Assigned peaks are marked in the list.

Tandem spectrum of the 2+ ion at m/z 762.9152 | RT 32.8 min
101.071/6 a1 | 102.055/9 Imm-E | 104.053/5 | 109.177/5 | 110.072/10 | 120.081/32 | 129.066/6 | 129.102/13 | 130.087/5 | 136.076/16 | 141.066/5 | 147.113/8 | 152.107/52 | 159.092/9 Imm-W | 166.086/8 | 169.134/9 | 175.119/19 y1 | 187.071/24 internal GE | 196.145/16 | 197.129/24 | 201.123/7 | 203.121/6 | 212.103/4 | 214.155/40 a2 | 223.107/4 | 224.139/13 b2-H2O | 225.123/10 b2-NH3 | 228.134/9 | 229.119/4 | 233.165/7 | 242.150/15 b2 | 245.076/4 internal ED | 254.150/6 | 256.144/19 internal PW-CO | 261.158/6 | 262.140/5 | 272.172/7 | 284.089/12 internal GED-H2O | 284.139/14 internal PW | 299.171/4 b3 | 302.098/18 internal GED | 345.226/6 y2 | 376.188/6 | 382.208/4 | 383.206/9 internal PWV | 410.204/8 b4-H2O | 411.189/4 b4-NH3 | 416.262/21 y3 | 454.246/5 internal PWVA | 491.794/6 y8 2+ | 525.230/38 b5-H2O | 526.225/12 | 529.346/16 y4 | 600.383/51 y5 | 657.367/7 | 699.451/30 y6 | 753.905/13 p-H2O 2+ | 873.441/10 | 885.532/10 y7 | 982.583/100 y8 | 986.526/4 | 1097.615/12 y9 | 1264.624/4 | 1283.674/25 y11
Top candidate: QLGEDPWVAIAK(ac)R - strong
Modifications: acetylation on K12
Molecular formula: C69H109N19O20
Calculated monoisotopic mass: 1523.8096 Da
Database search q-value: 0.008
Measured neutral mass: 1523.816 Da
Residues the ladder does not order: Q1-L2

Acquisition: organism=Escherichia coli. The sample: material: whole-cell protein; genotype: wild type; extract: crotonyl-lysine peptide enrichment. The protease here was trypsin. The spectra come from Q Exactive, and fragmentation was by HCD.